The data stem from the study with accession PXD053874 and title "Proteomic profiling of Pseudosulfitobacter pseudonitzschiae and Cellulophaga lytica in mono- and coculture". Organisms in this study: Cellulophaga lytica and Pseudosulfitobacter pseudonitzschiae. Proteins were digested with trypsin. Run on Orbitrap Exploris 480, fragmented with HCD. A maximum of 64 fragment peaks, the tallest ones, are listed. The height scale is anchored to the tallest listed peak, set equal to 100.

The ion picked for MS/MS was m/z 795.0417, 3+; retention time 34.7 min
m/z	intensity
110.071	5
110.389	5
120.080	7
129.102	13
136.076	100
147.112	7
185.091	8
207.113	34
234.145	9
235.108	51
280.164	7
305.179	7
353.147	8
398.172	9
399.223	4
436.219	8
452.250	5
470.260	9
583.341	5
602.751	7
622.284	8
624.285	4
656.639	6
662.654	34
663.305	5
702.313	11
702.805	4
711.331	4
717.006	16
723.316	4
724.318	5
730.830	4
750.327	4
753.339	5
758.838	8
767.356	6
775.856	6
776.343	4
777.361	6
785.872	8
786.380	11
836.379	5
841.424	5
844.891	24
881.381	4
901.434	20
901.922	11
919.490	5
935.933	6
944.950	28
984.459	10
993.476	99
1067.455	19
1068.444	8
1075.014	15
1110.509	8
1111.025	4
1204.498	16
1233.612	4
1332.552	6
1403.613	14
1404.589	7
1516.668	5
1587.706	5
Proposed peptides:
  YAYPSLTAIAQHGEQMGEMASK: confident
Modified residues: none | Calculated monoisotopic mass: 2382.0984 Da | Share of listed intensity explained: 81% | Cleavages seen: 19 of 21 | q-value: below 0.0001 | Protein match: Transcriptional regulator, LacI family (Celly_0843, F0RCY8) | Position in protein: 286-307 | Precursor neutral mass: 2382.103 Da
Matched peaks:
immonium H 110.071
y1-H2O 129.102
immonium Y 136.076
y1 147.112
PS internal 185.091
a2 207.113
y2 234.145
b2 235.108
y3 305.179
b3 398.172
PSLT internal 399.223
y4 436.219
PSLTA internal 470.260
PSLTAI internal 583.341
y11^2 602.751
y6 622.284
y19^3 662.654
y13^2 702.313
y20^3 717.006
y14-NH3^2 750.327
y7 753.339
y14^2 758.838
y16-NH3^2 836.379
y16^2 844.891
y8 881.381
y17^2 901.434
y18-H2O^2 935.933
y18^2 944.950
y19-H2O^2 984.459
y19^2 993.476
y10 1067.455
y20^2 1075.014
y21^2 1110.509
y11 1204.498
y12 1332.552
y13 1403.613
y14 1516.668
y15 1587.706